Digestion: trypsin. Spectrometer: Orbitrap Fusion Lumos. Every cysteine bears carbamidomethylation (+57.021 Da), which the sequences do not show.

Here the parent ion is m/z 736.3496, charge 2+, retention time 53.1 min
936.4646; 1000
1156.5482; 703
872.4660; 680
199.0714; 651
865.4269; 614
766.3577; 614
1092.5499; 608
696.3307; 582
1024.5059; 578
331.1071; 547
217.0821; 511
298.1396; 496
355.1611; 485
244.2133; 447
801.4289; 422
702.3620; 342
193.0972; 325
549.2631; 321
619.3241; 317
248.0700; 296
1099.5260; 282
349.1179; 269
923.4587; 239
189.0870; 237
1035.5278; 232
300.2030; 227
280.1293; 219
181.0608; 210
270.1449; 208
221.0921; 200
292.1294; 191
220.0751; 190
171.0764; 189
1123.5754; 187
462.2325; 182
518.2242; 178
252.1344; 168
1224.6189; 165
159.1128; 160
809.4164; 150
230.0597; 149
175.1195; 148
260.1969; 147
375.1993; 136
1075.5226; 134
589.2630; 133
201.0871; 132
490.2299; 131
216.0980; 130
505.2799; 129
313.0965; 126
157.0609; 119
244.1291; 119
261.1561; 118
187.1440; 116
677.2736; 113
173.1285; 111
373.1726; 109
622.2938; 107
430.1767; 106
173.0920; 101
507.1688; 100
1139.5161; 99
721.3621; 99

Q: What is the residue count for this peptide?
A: A total of 13 residues.

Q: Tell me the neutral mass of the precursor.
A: 1470.685 Da, i.e. (m/z − 1.00728) × 2.

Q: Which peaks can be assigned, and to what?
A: 936.4646: y8 | 1156.5482: y10 | 872.4660: y8-64 | 199.0714: b2-18 | 865.4269: y7 | 766.3577: y6 | 1092.5499: y10-64 | 217.0821: b2 | 298.1396: b3-18 | 355.1611: b4-18 | 801.4289: y7-64 | 702.3620: y6-64 | 619.3241: y5 | 1099.5260: y9 | 189.0870: a2 | 1035.5278: y9-64 | 292.1294: internal GYA | 518.2242: b5-18 | 260.1969: y2 | 589.2630: b6-18 | 505.2799: y4 | 244.1291: internal SVG | 373.1726: b4 | 507.1688: internal M(+15.99)NNM | 1139.5161: y10-17

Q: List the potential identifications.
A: ESVGYAVM(+15.99)NNMIK (very strong, 99%)

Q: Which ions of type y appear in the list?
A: y2, y4, y5, y6, y7, y8, y9 and y10.